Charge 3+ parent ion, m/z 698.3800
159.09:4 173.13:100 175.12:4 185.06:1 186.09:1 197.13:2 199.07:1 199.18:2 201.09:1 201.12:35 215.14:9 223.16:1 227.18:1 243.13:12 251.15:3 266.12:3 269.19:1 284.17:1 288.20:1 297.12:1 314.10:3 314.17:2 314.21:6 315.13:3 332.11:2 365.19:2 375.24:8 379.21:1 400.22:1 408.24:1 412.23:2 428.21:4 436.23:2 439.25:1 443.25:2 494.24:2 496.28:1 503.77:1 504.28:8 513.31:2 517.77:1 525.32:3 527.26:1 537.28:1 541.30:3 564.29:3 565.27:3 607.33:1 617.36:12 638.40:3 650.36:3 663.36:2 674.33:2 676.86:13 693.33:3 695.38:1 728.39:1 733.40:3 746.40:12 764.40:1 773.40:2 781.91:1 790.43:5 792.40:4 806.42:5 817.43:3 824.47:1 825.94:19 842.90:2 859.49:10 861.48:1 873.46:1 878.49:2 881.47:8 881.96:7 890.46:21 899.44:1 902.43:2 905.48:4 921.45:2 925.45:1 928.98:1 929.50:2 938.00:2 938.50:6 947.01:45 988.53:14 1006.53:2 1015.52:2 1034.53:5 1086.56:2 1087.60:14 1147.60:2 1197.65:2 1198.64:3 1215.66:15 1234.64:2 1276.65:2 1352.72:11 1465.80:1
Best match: SILEANLHQVEIELESIR (prob. 0.99)
Calculated mass: 2092.1164 Da
Explained intensity: 81%
Protein: Paramyosin (PSYICH_LOCUS13448, A0A9P0GES1)
Residues: 255-272
Species: Psylliodes chrysocephalus
Residues whose order the peaks leave open: S1-I2
Peak labels:
  173.13 a2+
  175.12 y1+
  186.09 int AN
  199.18 int IL-CO
  201.09 int EA
  201.12 b2+
  215.14 int LE-CO
  223.16 int LH-CO
  227.18 int IL
  243.13 int LE
  251.15 int LH
  266.12 int HQ
  288.20 y2+
  297.12 int EAN-H2O
  314.17 int LEA
  314.21 b3+
  315.13 int EAN
  365.19 y6-NH3++
  375.24 y3+
  379.21 int LHQ
  428.21 int LEAN
  436.23 int ANLH
  443.25 b4+
  494.24 int HQVE
  496.28 b5-H2O+
  503.77 b9++
  504.28 y4+
  617.36 y5+
  676.86 y11++
  728.39 y6-H2O+
  733.40 y12++
  746.40 y6+
  781.91 y13-NH3++
  790.43 y13++
  817.43 y14-NH3++
  825.94 y14++
  859.49 y7+
  881.96 y15-NH3++
  890.46 y15++
  938.00 y16-H2O++
  938.50 y16-NH3++
  947.01 y16++
  988.53 y8+
  1006.53 b9+
  1087.60 y9+
  1197.65 y10-H2O+
  1198.64 y10-H2O+ 13C
  1215.66 y10+
  1234.64 b11+
  1352.72 y11+
  1465.80 y12+

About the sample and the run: The specimen is from Psylliodes chrysocephalus. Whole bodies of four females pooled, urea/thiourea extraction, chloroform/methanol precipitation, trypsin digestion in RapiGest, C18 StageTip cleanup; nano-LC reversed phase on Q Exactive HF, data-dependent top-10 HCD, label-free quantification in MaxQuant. The sample: material: whole body, adult females (pool of 4). Peptides were produced with trypsin as the protease. Fragmentation was done with HCD.